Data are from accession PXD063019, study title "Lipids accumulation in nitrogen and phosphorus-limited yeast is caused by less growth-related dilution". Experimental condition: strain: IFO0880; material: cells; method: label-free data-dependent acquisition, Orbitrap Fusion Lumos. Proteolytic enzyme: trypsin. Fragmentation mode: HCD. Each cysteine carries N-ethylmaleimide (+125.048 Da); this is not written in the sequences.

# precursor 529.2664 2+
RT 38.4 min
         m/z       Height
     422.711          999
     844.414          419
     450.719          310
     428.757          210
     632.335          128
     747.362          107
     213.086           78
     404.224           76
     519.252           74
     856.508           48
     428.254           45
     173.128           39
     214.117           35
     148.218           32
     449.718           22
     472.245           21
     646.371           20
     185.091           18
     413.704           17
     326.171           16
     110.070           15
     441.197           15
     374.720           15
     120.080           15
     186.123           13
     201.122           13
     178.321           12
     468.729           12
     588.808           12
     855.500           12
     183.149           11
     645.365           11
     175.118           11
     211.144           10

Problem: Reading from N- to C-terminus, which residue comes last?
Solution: That is arginine (R).

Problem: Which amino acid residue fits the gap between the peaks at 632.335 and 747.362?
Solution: Spacing 115.027 -> aspartate (D), residue mass 115.027.

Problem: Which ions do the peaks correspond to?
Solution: {"175.118": "y1", "404.224": "y4", "519.252": "y5", "632.335": "y6", "747.362": "y7", "844.414": "y8", "422.711": "y8++", "472.245": "y9++", "214.117": "b3", "413.704": "y8-H2O++", "186.123": "a3", "185.091": "int PD-CO", "213.086": "int PD", "326.171": "int PDL", "441.197": "int PDLD"}

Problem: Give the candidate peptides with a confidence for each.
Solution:
1. GGVPDLDGTAR (confident, 99%)

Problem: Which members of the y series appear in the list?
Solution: y1, y4, y5, y6, y7, y8 and y9.

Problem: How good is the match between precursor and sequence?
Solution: Taking 529.2673 as the calculated m/z, the error equals -1.6 ppm.

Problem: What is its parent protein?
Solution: RHTO0S02e10440g1_1 (RHTO0S_02e10440g, A0A061AP00, Rhodotorula toruloides), residues 426 to 436; it is shared, with other genes numbering 2.